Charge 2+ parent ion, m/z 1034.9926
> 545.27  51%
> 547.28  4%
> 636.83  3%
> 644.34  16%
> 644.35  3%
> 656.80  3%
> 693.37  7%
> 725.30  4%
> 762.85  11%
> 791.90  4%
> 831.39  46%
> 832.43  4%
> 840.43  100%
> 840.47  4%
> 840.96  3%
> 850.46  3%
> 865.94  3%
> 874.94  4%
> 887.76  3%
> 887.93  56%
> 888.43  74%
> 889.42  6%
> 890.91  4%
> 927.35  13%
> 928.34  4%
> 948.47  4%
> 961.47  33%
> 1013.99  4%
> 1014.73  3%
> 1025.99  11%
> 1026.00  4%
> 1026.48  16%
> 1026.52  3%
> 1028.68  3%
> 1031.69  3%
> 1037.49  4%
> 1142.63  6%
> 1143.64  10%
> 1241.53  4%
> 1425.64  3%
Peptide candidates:
- (pyro)-QYDPHTSDGRTAIVHLFE: 99%
Mods: cyclisation to pyroglutamate on the N-terminus; Error: +2.7 ppm; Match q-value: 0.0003; Neutral mass: 2067.971 Da; Order taken from the database: Q1-D3, H5-T6, S7-D8, G9-T11, A12-I13
Labelled peaks: y4 at 545.27; y5 at 644.34; y10 at 1142.63; y14^2 at 791.90; y15^2 at 840.43; b6 at 725.30; b8 at 927.35; b11 at 1241.53; b13 at 1425.64; b14^2 at 762.85; b15^2 at 831.39; b16^2 at 887.93; b17^2 at 961.47; y16-NH3^2 at 889.42; parent-H2O^2 at 1025.99; parent-NH3^2 at 1026.48; b16^2 isotope at 888.43

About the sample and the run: The sample under study is from Mus musculus. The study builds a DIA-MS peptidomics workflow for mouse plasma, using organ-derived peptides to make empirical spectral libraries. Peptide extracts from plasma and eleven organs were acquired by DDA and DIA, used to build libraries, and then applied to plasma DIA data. Experimental condition: material: pancreas; extract: endogenous peptide extract. Was there a digestion step? No, the peptides were measured without protease treatment. MS used: timsTOF HT.